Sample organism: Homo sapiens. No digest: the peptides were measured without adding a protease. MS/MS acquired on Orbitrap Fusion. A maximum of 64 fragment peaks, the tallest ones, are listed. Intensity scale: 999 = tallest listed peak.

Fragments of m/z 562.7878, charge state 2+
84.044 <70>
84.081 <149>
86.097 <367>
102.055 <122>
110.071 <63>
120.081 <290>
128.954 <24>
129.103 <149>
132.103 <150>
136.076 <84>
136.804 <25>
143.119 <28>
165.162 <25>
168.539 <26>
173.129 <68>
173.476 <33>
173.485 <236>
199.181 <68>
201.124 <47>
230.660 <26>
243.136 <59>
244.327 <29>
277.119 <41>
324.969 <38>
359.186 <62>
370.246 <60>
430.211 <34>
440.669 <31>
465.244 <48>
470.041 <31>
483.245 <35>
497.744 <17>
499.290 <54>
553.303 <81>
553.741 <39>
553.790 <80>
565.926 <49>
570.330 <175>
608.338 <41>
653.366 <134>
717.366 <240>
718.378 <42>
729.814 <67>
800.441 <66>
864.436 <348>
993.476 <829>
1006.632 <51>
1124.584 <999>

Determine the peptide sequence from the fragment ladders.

With a charge of 2+, the precursor at m/z 562.7878 amounts to 1123.561 Da as a neutral molecule.

From the N-terminus, the b series, with one proton (1.007) as its origin:
b? 370.246: +369.239 = an unresolved gap
b? 499.290: +129.044 = E
b? 570.330: +71.040 = A
b? 717.366: +147.036 = M(+15.99)
b? 864.436: +147.070 = F
b? 993.476: +129.040 = E
Remaining mass between the last b ion and MH+ - H2O: 113.08 = L/I

Sequence with mass gaps: (369.239 Da)EAM(+15.99)FEL. Read L as L or I.

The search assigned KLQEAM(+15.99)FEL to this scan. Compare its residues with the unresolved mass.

KLQ accounts for the 369.239 gap (calc. 369.238).
Total: 1123.558 Da calculated, 1123.561 Da from the precursor.

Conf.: near certain, 99%
Fragment ions: [(84.044, "imm E-H2O"), (84.081, "imm K-NH3"), (86.097, "imm L/I"), (102.055, "imm E"), (120.081, "imm F"), (132.103, "y1"), (243.136, "y2-H2O"), (277.119, "internal FE"), (359.186, "b6 2+"), (370.246, "b3"), (499.290, "b4"), (553.303, "b5-NH3"), (553.790, "parent-H2O 2+"), (570.330, "b5"), (653.366, "b6-CH4SO"), (717.366, "b6"), (800.441, "b7-CH4SO"), (864.436, "b7"), (993.476, "b8")]